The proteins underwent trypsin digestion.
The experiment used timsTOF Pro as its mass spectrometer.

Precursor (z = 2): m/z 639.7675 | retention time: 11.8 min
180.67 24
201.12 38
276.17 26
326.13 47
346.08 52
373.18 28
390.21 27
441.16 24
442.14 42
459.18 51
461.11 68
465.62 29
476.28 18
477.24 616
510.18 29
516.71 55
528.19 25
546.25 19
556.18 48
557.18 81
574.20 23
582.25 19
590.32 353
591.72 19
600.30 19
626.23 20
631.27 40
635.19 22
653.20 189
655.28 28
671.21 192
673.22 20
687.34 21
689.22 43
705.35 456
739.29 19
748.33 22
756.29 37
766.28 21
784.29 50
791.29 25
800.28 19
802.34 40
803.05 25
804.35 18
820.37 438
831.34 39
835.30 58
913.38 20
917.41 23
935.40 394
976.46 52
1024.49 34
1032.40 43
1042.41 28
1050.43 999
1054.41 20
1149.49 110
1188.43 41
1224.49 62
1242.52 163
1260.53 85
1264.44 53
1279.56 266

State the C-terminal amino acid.
R, that is, arginine.

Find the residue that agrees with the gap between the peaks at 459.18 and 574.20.
They sit 115.02 apart, and that matches aspartate (D) (residue mass 115.03).

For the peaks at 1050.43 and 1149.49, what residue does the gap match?
Measured gap 99.06 versus residue mass 99.07: a match to valine (V).

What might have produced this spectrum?
EVDDDDISNTR [0.99]

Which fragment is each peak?
a2 at 201.12, y2 at 276.17, b3-H2O at 326.13, DDD internal at 346.08, y3-NH3 at 373.18, y3 at 390.21, b4-H2O at 441.16, b4 at 459.18, y4 at 477.24, y9-H2O++ at 516.71, b5-H2O at 556.18, b5 at 574.20, y5 at 590.32, precursor-NH3++ at 631.27, b6-H2O at 671.21, y6-H2O at 687.34, b6 at 689.22, y6 at 705.35, b7-H2O at 784.29, y7 at 820.37, y8 at 935.40, y9-H2O at 1032.40, y9 at 1050.43, y10 at 1149.49